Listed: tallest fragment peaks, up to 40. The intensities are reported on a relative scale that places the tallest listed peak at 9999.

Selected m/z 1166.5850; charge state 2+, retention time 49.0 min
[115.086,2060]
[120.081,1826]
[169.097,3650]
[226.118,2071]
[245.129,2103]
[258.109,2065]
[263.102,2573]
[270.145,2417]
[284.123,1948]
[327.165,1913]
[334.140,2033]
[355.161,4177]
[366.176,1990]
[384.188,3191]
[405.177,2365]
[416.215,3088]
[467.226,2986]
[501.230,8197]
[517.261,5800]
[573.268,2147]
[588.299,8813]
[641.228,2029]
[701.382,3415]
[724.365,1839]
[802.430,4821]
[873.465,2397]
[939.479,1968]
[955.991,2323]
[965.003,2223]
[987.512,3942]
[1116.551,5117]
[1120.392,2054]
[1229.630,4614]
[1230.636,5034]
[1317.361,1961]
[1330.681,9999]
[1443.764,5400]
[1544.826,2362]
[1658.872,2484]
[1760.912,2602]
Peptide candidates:
1. AAFDPATNTLTLENATIATTAD(-18.01)K, 0.75
2. AAFDPATNTLTLENATIATT(-18.01)ADK, 0.15
Too few site-determining ions to place the modification firmly.
Precursor neutral mass: 2331.155 Da
Labelled peaks (top candidate): 115.09 = a2, 120.08 = imm(F), 169.10 = internal PA, 226.12 = y2-H2O, 263.10 = internal FD, 270.15 = internal PAT, 284.12 = internal DPA, 334.14 = internal AFD, 384.19 = internal PATN, 405.18 = b4, 416.22 = y4, 517.26 = y5, 573.27 = b6, 588.30 = y6, 701.38 = y7, 802.43 = y8, 873.47 = y9, 955.99 = y19-NH3++, 987.51 = y10, 1116.55 = y11, 1229.63 = y12, 1230.64 = y12 isotope, 1330.68 = y13, 1443.76 = y14, 1544.83 = y15, 1658.87 = y16

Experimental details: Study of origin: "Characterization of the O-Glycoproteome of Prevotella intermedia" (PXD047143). Sample organism: Prevotella intermedia ATCC 25611 = DSM 20706. Experimental condition: strain: ATCC 25611. Cleavage enzyme: trypsin. Data were collected on Orbitrap Fusion Lumos.